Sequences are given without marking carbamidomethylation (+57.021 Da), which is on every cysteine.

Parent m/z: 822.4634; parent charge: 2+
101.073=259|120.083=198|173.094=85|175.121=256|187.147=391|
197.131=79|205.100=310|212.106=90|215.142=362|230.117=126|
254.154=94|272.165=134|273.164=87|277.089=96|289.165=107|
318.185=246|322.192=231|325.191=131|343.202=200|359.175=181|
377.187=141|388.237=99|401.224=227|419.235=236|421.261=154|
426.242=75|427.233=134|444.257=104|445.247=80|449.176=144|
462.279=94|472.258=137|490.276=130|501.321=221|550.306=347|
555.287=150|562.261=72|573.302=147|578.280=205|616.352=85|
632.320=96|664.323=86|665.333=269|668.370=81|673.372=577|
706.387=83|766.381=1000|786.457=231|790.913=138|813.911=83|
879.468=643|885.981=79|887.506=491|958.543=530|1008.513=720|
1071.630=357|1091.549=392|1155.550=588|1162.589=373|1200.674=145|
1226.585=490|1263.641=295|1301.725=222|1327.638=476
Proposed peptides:
- TLQTELATIGDIVNR (confidence 0.80)
- TIQTELATIGDIVNR (confidence 0.15)
Assignments under the best match: y1 (175.12), y2 (289.17), y3 (388.24), y4 (501.32), y5 (616.35), y6 (673.37), y7 (786.46), y8 (887.51), y8++ (444.26), y9 (958.54), y10 (1071.63), y11 (1200.67), y12 (1301.73), b2 (215.14), b3 (343.20), y13-H2O++ (706.39), b2-H2O (197.13), b3-H2O (325.19), b4-H2O (426.24), b5-H2O (555.29), b6-H2O (668.37), a2 (187.15), int TIG-H2O (254.15), int TIG (272.17), imm. Q (101.07)
Further peaks fit a co-eluting peptide: FGITAM[Oxidation]EITDEVFR, 2+, precursor 822.91. Ions: b2 (205.10), b3 (318.19), y2 (322.19), b4 (419.24), y3 (421.26), b5 (490.28), y4 (550.31), y5 (665.33), y6 (766.38), y7 (879.47), y8 (1008.51), y9 (1155.55), y10 (1226.59), y11 (1327.64)

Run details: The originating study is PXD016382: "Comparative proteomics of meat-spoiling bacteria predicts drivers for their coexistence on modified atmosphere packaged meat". enzyme=trypsin. Precursors were fragmented using HCD; instrument: Q Exactive HF-X.